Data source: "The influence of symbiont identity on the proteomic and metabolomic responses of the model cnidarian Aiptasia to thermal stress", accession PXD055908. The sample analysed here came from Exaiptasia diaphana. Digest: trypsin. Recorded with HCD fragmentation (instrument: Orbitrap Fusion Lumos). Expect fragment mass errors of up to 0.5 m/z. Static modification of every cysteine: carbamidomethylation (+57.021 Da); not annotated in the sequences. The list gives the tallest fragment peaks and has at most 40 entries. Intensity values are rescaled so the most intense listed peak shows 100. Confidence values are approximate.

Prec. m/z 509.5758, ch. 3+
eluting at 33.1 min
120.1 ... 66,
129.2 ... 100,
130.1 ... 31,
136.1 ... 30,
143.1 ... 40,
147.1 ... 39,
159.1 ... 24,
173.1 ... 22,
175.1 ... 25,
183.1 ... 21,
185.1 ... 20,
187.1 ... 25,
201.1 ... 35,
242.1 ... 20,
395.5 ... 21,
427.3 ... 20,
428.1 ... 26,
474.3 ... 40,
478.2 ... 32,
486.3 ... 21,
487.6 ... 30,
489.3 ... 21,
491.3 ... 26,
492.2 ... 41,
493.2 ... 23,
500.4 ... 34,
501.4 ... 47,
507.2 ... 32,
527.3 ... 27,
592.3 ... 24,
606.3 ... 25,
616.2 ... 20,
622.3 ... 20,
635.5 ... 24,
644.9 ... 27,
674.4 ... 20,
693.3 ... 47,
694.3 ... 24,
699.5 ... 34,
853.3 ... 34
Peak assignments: 120.1 (F immonium) | 147.1 (y1+) | 183.1 (b2-NH3+) | 201.1 (y2-NH3+) | 427.3 (y7++) | 428.1 (b4+) | 507.2 (y4+) | 527.3 (b5+) | 606.3 (y5+) | 674.4 (b6+) | 693.3 (y6+) | 694.3 (y6+ isotope) | 853.3 (y7+)
First choice: AKNNVFCSVECAK (near certain, 99%)
PTMs: only the fixed ones
Chemical formula: C63H103N19O21S2
Monoisotopic mass: 1525.7017 Da
Matched intensity: 34%
Protein's organism: Exaiptasia diaphana
Observed mass: 1525.706 Da
Residues whose order the peaks leave open: A1-N4, E10-A12